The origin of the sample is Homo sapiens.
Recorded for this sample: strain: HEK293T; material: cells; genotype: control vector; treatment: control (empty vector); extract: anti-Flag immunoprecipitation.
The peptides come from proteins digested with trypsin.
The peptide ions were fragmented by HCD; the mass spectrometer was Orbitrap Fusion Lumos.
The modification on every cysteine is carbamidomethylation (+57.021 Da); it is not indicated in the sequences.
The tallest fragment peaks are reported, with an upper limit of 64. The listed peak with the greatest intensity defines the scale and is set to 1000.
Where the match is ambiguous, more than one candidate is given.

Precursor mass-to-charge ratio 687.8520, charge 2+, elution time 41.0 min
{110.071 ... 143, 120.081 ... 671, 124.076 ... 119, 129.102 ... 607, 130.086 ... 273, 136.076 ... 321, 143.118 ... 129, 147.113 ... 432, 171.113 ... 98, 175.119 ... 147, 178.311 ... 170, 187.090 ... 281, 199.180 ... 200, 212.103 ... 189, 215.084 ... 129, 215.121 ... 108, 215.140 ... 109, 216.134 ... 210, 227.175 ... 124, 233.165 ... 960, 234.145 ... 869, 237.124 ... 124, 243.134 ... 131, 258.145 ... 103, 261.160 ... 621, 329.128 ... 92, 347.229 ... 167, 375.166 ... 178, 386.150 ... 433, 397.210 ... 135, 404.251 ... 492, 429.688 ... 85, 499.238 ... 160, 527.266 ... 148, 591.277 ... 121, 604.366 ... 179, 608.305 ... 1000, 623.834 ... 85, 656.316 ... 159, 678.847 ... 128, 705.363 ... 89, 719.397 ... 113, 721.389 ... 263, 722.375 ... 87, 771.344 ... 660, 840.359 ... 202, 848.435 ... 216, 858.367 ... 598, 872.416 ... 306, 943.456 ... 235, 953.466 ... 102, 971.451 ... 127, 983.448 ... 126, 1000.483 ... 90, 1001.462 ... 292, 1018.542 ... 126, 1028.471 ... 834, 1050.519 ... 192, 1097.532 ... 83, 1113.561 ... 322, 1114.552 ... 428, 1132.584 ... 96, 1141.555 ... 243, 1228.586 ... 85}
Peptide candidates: not identified
Observed mass: 1373.689 Da